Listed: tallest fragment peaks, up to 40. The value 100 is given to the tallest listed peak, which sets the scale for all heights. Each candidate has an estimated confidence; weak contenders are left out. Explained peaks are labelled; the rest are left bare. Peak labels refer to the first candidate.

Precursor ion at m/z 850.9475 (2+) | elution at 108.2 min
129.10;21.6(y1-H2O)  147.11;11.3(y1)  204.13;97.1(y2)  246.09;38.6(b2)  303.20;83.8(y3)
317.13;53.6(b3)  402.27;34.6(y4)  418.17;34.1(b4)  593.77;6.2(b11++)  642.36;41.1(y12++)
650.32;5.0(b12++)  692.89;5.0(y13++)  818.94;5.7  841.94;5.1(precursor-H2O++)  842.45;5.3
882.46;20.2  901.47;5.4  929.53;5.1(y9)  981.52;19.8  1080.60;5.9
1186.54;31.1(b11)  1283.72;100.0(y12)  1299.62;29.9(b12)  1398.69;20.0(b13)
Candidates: {"MNATPEKADDLIVVGK": "confident"}
PTMs: none | Elemental formula: C73H125N19O25S | Theoretical neutral mass: 1699.8815 Da | Precursor error: -0.6 ppm | Intensity explained: 91% | Cleavages seen: 9 of 15 | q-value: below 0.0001 | Order taken from the database: M1-N2, P5-K7, A8-L11

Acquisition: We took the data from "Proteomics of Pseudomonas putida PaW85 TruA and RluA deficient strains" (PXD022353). Biological source: Pseudomonas putida KT2440. Sample details: strain: PaW85 (KT2440 isogenic); material: whole cells; genotype: wild type; medium: M9 glucose + casamino acids; time: mid-log phase. Enzyme: trypsin. MS used: LTQ Orbitrap XL.